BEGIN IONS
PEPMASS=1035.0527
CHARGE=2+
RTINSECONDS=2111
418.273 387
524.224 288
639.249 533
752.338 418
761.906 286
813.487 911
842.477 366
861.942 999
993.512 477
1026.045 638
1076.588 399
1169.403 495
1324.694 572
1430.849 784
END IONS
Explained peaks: 418.273 y(4) | 524.224 b(6) | 639.249 b(7) | 752.338 b(8) | 761.906 b(15)²⁺ | 861.942 b(17)²⁺ | 993.512 b(10) | 1026.045 prec-H2O²⁺ | 1076.588 y(10) | 1430.849 y(13)
Best candidate: GNAGSHDLKLSVETLEALSK (confidence 0.90)
Error: +5.2 ppm | Explained intensity: 69% | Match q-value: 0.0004

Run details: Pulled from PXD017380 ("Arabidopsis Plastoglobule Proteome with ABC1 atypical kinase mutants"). The sample originates from Arabidopsis thaliana. Proteolytic enzyme: trypsin. Acquisition instrument: Q Exactive.